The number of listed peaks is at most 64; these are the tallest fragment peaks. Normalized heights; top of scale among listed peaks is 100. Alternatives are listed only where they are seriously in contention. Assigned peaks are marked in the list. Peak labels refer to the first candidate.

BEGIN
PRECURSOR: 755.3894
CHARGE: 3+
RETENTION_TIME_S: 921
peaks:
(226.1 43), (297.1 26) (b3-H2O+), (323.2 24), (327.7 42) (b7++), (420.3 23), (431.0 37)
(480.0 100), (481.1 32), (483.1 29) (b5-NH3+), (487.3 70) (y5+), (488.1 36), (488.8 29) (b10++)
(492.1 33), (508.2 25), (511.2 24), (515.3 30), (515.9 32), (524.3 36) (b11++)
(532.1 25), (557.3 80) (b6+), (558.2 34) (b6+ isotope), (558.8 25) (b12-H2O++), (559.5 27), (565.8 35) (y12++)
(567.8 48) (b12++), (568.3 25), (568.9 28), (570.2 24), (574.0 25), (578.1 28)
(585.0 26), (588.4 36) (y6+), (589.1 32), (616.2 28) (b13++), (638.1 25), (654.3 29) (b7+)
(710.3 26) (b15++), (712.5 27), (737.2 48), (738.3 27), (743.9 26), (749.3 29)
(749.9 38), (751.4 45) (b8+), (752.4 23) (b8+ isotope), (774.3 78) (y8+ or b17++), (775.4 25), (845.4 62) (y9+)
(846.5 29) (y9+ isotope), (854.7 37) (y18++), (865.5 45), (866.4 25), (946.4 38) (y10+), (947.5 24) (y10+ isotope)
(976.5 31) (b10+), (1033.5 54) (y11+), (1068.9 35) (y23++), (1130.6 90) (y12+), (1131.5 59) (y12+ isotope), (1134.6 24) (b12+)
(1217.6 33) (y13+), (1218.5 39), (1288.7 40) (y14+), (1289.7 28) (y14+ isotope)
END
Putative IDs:
1. KGEQGGPPPKASPSTAGETPSGVK (prob. 99%)
Modifications: none
Elemental formula: C96H158N28O35
Precursor error: +0.9 ppm
Bonds covered: 12 of 23
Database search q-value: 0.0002
Protein: Translation initiation factor eIF2B subunit delta (EIF2B4, Q9UI10)
Protein positions: 119-142
Organism: Homo sapiens
Observed mass: 2263.146 Da

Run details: Sampled organism(s): Homo sapiens. Sample conditions: strain: HEK293A; material: cells; genotype: co-transfected NTD-RRP1B and CTD-PP1g split TurboID; treatment: biotin labeling; time: 4 h biotin labeling; extract: streptavidin affinity purification, on-bead digestion. Proteolysis: trypsin. Note that the data were acquired on LTQ Orbitrap with HCD fragmentation. Fragment m/z values are accurate only to about 0.5.